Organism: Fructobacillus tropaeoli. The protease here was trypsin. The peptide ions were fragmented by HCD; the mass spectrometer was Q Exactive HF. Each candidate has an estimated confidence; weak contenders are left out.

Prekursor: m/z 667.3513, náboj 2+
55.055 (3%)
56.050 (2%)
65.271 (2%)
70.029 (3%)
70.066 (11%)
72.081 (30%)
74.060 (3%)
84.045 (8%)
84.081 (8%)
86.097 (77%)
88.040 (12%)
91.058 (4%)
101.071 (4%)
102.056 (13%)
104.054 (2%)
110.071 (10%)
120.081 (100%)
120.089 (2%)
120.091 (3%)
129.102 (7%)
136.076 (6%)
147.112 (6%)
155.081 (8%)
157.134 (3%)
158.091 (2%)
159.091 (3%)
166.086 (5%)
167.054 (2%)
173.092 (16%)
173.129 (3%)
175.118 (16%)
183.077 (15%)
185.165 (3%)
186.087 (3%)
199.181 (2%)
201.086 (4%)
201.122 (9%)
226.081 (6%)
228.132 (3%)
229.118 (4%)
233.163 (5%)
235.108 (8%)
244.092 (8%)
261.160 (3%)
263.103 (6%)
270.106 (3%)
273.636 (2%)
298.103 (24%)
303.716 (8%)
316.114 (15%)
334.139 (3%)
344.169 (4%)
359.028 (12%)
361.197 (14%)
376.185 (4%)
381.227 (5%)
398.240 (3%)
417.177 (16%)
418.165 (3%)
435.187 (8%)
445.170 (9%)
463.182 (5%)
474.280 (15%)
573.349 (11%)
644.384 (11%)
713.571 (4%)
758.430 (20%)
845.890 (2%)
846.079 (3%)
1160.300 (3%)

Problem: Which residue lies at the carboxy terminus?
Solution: Arginine (R).

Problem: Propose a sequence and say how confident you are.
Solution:
  EADFINAVIWR (0.99)

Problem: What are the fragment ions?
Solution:
  72.081 immonium V
  84.045 immonium E-H2O
  86.097 immonium L/I
  88.040 immonium D
  102.056 a1
  120.081 immonium F
  158.091 y1-NH3
  159.091 immonium W
  173.092 a2
  175.118 y1
  183.077 b2-H2O
  186.087 int NA
  201.086 b2
  228.132 int IN
  233.163 int FI-CO
  235.108 int DF-CO
  261.160 int FI
  263.103 int DF
  298.103 b3-H2O
  316.114 b3
  334.139 int ADF
  344.169 y2-NH3
  361.197 y2
  376.185 int DFI
  398.240 int INAV
  435.187 a4
  445.170 b4-H2O
  463.182 b4
  474.280 y3
  573.349 y4
  644.384 y5
  758.430 y6

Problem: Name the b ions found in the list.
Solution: b2, b3 and b4.

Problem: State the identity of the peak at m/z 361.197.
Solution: That's y2 at m/z 361.197, in other words the last 2 residues (WR), charge 1+.

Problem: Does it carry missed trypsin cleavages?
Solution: There are none.

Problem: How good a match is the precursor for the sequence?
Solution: Calculation gives m/z 667.3486, hence an error of +4.1 ppm.